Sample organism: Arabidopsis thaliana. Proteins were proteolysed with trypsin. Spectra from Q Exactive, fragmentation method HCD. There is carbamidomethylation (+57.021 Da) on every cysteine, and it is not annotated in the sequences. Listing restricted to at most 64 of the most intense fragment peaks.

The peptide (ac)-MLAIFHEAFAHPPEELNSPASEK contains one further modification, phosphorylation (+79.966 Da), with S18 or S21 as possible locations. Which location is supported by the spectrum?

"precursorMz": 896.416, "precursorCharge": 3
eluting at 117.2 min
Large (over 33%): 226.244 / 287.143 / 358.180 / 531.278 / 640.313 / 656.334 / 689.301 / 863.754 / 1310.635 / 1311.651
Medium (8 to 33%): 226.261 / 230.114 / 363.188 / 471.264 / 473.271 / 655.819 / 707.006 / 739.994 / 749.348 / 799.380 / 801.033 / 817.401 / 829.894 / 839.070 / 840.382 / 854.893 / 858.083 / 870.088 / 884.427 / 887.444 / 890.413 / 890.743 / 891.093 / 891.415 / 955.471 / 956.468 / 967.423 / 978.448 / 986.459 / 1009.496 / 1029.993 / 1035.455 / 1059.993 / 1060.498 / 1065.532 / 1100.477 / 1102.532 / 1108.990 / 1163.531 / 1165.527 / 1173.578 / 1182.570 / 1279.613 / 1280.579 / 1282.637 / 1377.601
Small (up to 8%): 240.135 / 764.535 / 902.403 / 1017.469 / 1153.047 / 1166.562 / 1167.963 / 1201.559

S18 accounts for y3 at 363.188 and y5 at 531.278, which S21 cannot do. Modification site S18, peptide (ac)-MLAIFHEAFAHPPEELNS(ph)PASEK.

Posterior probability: 99%
Interpreted peaks:
363.188  y3 +SEK
531.278  y5 +PA
1377.601  y12
689.301  y12++
902.403  y16++
1035.455  y18++ +HE
1108.990  y19++ +F
1165.527  y20++ +I
801.033  y21+++ +A
287.143  b2 +(ac)-ML
358.180  b3 +A
471.264  b4 +I
884.427  b7 +FHE
955.471  b8 +A
1102.532  b9 +F
1173.578  b10 +A
1310.635  b11 +H
655.819  b11++
817.401  b14++ +PPE
956.468  y9-H3PO4
1182.570  y11-H3PO4
1279.613  y12-H3PO4
640.313  y12-H3PO4++
1059.993  y19-H3PO4++
1100.477  y19-NH3++
1029.993  b18-H3PO4++
1282.637  a11
863.754  precursor-H3PO4+++
890.413  precursor-H2O+++
890.743  precursor-NH3+++
1060.498  y19-H3PO4++ iso1